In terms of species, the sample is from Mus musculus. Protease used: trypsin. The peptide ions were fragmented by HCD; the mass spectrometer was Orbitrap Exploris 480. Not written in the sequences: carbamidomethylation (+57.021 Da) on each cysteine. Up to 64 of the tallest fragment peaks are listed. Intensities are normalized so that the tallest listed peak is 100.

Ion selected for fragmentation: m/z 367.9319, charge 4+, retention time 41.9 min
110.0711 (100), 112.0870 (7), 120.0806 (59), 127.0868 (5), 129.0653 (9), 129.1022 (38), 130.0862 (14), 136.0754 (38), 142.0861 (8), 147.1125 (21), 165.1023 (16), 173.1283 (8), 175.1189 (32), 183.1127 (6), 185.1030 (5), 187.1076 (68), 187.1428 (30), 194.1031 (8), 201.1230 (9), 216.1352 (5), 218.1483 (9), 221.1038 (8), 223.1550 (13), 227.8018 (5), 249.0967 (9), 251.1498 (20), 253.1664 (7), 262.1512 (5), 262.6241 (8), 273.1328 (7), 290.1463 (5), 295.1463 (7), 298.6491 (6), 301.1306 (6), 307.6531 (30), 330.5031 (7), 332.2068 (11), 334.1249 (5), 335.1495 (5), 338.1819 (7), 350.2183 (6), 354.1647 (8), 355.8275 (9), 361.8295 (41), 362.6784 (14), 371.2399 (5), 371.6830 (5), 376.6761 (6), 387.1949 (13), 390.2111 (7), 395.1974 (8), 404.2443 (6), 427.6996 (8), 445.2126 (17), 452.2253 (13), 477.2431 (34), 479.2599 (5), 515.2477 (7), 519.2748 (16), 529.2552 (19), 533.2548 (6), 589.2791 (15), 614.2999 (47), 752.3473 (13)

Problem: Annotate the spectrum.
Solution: 175.1189 (y1 +R), 338.1819 (y2 +Y), 452.2253 (y3 +N), 589.2791 (y4 +H), 295.1463 (y4²⁺), 752.3473 (y5 +Y), 376.6761 (y5²⁺), 251.1498 (b2 +HL), 350.2183 (b3 +V), 479.2599 (b4 +E), 332.2068 (b3-H2O), 223.1550 (a2), 110.0711 (imm H), 112.0870 (imm R-NH3), 136.0754 (imm Y)

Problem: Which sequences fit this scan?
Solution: HLVETHYHNYR
Estimated confidence: 99%